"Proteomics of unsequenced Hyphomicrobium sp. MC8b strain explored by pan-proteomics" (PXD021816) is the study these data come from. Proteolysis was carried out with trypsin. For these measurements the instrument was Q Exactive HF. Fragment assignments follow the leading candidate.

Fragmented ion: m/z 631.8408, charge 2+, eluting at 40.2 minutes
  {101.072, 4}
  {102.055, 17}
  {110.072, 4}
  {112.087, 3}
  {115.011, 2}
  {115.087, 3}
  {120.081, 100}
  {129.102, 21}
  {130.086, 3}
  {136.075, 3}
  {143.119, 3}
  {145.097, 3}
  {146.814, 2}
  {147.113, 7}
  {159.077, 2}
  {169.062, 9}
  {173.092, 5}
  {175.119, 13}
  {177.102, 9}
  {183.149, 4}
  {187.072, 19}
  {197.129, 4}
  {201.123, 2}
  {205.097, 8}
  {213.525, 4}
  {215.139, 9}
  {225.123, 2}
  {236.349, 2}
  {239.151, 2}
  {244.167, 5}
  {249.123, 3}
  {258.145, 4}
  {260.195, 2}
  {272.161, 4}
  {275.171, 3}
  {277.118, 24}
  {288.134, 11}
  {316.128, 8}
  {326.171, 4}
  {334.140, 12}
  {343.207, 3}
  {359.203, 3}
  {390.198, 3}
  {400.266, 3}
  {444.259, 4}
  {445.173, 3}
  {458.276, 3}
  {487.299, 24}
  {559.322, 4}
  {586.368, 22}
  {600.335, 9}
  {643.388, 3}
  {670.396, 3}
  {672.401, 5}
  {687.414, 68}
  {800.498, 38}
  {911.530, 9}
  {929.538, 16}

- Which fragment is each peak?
  120.081 immonium F; 687.414 y6; 800.498 y7; 277.118 FE internal; 487.299 y4; 586.368 y5; 129.102 y1-H2O; 187.072 b2; 102.055 a1; 929.538 y8; 334.140 b3; 177.102 GF-CO internal; 215.139 LT internal; 169.062 b2-H2O; 911.530 y8-H2O; 205.097 GF internal; 316.128 b3-H2O; 147.113 y1; 244.167 y2; 444.259 TVSR internal; 197.129 LT-H2O internal; 445.173 b4-H2O; 343.207 VSR internal; 130.086 y1-NH3; 249.123 FE-CO internal; 112.087 immonium R-NH3; 400.266 y3; 201.123 TV internal; 159.077 a2

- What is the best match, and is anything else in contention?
  EGFELTVSRPK [0.99]

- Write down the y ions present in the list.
  y1, y2, y3, y4, y5, y6, y7 and y8.